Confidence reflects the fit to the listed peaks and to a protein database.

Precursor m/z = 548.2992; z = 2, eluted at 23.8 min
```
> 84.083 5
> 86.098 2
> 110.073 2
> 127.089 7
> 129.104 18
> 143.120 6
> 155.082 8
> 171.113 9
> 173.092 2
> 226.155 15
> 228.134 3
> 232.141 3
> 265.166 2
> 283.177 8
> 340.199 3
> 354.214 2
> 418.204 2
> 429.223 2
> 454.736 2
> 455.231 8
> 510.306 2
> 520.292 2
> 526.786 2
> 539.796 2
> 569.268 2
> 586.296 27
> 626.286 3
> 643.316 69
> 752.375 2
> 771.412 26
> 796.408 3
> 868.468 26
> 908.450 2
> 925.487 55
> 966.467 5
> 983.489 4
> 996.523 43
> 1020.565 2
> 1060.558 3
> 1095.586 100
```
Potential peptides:
1. VAGPKGPAGERG | 99%
Mass error: +0.5 ppm; Bonds covered: 9 of 11; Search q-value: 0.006; Protein match: Collagen alpha-1(I) chain (COL1A1, P02452); Location: 501-512; Protein's organism: Homo sapiens; Order taken from the database: P7-A8, G9-E10
Ion assignments:
| m/z | ion |
|---|---|
| 1095.59 | precursor+ |
| 643.32 | y7+ |
| 925.49 | y10+ |
| 996.52 | y11+ |
| 586.30 | y6+ |
| 868.47 | y9+ |
| 771.41 | y8+ |
| 226.16 | internal PK |
| 171.11 | b2+ |
| 283.18 | internal GPK |
| 155.08 | internal GP |
| 143.12 | a2+ |
| 340.20 | internal GPKG |
| 626.29 | y7-NH3+ |
| 232.14 | y2+ |
| 228.13 | b3+ |
| 569.27 | y6-NH3+ |
| 510.31 | b6+ |
| 1020.57 | b11+ |
| 418.20 | y4+ |
| 454.74 | y10-NH3++ |
| 354.21 | internal AGPK |

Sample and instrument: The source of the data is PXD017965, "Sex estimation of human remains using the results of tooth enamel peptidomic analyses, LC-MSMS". The biological source of the sample is Homo sapiens. Sample details: material: tooth enamel (archaeological remains). Protease: none. Which instrument? Q Exactive.